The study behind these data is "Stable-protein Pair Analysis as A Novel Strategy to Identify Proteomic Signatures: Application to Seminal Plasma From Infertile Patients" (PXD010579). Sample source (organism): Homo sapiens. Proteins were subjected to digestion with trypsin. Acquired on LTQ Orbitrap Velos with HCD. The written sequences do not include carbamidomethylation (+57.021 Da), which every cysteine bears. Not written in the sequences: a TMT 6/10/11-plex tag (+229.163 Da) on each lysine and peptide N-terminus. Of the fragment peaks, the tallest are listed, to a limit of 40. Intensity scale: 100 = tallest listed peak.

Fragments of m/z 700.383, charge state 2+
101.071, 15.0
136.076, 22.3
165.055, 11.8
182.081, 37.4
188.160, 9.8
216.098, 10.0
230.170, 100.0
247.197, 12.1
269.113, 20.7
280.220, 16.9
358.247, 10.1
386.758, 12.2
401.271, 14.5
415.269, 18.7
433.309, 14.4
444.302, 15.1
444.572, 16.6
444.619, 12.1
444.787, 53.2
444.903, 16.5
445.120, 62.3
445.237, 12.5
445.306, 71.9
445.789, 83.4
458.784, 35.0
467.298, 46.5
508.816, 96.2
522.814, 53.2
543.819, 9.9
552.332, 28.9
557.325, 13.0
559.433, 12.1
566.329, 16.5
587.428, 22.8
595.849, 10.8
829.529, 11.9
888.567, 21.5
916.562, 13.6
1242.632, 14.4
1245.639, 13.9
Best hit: KQGGSQSSY (secure, 99%)
Elemental formula: C54[13C]8H100N14[15N]2O20
Share of listed intensity explained: 38%
Cleavages seen: 6 of 8
Observed mass: 1398.751 Da
Stretches of unproven order: Q2-G4
Fragment ions: 230.170 is whole tag; 522.814 is b(6)²⁺; 182.081 is y(1); 458.784 is b(5)²⁺; 587.428 is b(1); 136.076 is Imm-Y; 888.567 is a(5); 269.113 is y(2); 415.269 is b(4)²⁺; 566.329 is b(7)²⁺; 101.071 is Imm-Q; 916.562 is b(5); 557.325 is b(7)-H2O²⁺; 559.433 is a(1); 829.529 is b(4)